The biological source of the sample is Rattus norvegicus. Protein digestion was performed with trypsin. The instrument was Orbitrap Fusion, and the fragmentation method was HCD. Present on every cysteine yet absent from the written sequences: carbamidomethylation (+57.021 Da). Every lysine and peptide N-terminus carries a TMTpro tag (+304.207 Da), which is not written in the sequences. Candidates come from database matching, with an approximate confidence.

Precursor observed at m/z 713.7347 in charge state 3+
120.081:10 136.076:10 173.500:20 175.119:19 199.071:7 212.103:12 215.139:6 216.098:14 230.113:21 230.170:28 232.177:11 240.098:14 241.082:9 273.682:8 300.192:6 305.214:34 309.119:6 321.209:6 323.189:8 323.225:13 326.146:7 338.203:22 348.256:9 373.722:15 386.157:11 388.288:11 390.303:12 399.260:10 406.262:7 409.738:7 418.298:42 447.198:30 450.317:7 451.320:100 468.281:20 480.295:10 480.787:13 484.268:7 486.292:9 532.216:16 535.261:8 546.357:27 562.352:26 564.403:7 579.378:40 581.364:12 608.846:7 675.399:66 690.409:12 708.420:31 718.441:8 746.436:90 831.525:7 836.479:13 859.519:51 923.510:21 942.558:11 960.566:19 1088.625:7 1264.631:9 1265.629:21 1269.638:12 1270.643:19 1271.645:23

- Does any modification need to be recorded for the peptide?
  None to report.

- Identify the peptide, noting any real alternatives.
  IQEALTQQSQEQK
Confidence: 99%
Lower-ranked matches: none found

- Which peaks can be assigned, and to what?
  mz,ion
212.103,internal TQ-H2O
215.139,internal LT
216.098,internal QS
230.113,internal TQ
305.214,tag ion
390.303,a1
409.738,y4-H2O(2+)
418.298,b1
451.320,y1
546.357,b2
562.352,y2-NH3
579.378,y2
675.399,b3
690.409,y3-H2O
708.420,y3
718.441,a4
746.436,b4
831.525,a5
836.479,y4
859.519,b5
923.510,y5
942.558,b6-H2O
960.566,b6
1088.625,b7

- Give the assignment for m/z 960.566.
  Identity of m/z 960.566: b6 - the first 6 residues (IQEALT), charge 1+.

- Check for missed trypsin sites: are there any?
  None were missed.